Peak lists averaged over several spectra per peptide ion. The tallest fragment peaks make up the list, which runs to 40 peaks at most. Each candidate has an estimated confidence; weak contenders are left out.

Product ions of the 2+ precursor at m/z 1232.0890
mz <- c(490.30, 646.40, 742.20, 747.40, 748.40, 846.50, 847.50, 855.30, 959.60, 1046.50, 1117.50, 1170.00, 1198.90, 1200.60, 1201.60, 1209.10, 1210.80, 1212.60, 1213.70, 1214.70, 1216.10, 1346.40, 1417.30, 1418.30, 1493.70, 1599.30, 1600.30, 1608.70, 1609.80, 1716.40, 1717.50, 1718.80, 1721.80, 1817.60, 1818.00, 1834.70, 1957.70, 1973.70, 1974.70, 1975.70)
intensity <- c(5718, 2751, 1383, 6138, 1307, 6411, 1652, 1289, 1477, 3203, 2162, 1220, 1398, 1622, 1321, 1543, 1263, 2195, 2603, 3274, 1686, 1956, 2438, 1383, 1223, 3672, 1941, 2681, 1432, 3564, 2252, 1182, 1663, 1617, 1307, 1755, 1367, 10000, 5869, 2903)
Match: Q[-17.0265]AADM[+15.9949]ILLDDNFASIVTGVEEGR
Conf.: secure, 99%
Modifications: cyclisation to pyroglutamate on Q1 and oxidation on M5
Chemical formula: C105H167N27O39S
Explained intensity: 61%
Bonds covered: 11 of 22
Interpreted peaks:
* 1973.70 = b19
* 846.50 = y8
* 747.40 = y7
* 1974.70 = b19 isotope
* 490.30 = y4
* 1046.50 = y10
* 646.40 = y6
* 1608.70 = y15
* 1117.50 = y11
* 1346.40 = b12
* 1834.70 = y17
* 1721.80 = y16
* 847.50 = y8 isotope
* 1817.60 = b17
* 959.60 = y9
* 1609.80 = y15 isotope
* 742.20 = b7
* 748.40 = y7 isotope
* 855.30 = b8
* 1493.70 = y14

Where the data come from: The sample material stems from Rattus norvegicus. Spectra were acquired by CID fragmentation. Fragment m/z values are accurate only to about 0.5.